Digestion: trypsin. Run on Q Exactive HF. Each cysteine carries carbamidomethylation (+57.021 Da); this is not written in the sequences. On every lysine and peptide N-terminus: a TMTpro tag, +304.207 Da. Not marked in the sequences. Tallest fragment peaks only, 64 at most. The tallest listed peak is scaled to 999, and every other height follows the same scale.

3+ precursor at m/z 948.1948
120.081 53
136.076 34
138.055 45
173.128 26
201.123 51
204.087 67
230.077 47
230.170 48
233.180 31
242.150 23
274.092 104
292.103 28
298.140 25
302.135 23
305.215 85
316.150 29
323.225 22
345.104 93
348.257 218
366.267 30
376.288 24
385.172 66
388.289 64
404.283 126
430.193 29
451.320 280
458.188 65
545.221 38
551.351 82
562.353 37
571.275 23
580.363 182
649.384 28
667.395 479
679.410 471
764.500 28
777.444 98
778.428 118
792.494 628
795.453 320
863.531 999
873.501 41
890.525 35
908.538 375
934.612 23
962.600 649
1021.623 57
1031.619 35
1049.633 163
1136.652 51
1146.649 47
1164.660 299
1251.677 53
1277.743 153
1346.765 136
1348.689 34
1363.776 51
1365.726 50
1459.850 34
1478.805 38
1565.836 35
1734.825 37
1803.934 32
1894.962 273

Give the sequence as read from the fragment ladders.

The uncharged mass of the precursor at m/z 948.1948 (3+) is 2841.563 Da.

y series (read from the C-terminus; start 19.018, water plus a proton):
y1 451.320: +432.302 = K(+304.21)
y2 580.363: +129.043 = E
y3 667.395: +87.032 = S
y4 795.453: +128.058 = Q
y5 908.538: +113.085 = L/I
y6 1021.623: +113.085 = L/I
y7 1136.652: +115.029 = D
y8 1251.677: +115.025 = D
y9 1365.726: +114.049 = N
y10 1478.805: +113.079 = L/I
y11 1565.836: +87.031 = S
Last y -> MH+ (whole peptide): 1276.73 = an open gap

b series from the N-terminal end, starting value H+ (1.007):
b1 404.283: +403.276 = V with the terminal +304.21
b2 551.351: +147.068 = F
b3 679.410: +128.059 = Q
b4 792.494: +113.084 = L/I
b5 863.531: +71.037 = A
b6 962.600: +99.069 = V
b7 1049.633: +87.033 = S
b8 1164.660: +115.027 = D
b9 1277.743: +113.083 = L/I

VFQLAVSDLSLNDDILQSEK, calculated mass 2841.562 Da, is the peptide that was matched. These steps cannot tell L from I.

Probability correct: 99%
Fragment matches:
| m/z | ion |
|---|---|
| 120.081 | imm. F |
| 173.128 | int(LS-CO) |
| 201.123 | int(LS) |
| 230.077 | int(ND) |
| 242.150 | int(QL) |
| 298.140 | int(SDL-H2O) |
| 302.135 | int(VSD) |
| 305.215 | whole tag |
| 316.150 | int(SDL) |
| 345.104 | int(NDD) |
| 376.288 | a(1)+ |
| 404.283 | b(1)+ |
| 430.193 | int(SLND) |
| 451.320 | y(1)+ |
| 458.188 | int(LNDD) |
| 551.351 | b(2)+ |
| 562.353 | y(2)-H2O+ |
| 580.363 | y(2)+ |
| 649.384 | y(3)-H2O+ |
| 667.395 | y(3)+ |
| 679.410 | b(3)+ |
| 764.500 | a(4)+ |
| 777.444 | y(4)-H2O+ |
| 778.428 | y(4)-NH3+ |
| 792.494 | b(4)+ |
| 795.453 | y(4)+ |
| 863.531 | b(5)+ |
| 890.525 | y(5)-H2O+ |
| 908.538 | y(5)+ |
| 962.600 | b(6)+ |
| 1021.623 | y(6)+ |
| 1031.619 | b(7)-H2O+ |
| 1049.633 | b(7)+ |
| 1136.652 | y(7)+ |
| 1146.649 | b(8)-H2O+ |
| 1164.660 | b(8)+ |
| 1251.677 | y(8)+ |
| 1277.743 | b(9)+ |
| 1346.765 | b(10)-H2O+ |
| 1348.689 | y(9)-NH3+ |
| 1365.726 | y(9)+ |
| 1459.850 | b(11)-H2O+ |
| 1478.805 | y(10)+ |
| 1565.836 | y(11)+ |
| 1803.934 | b(14)-H2O+ |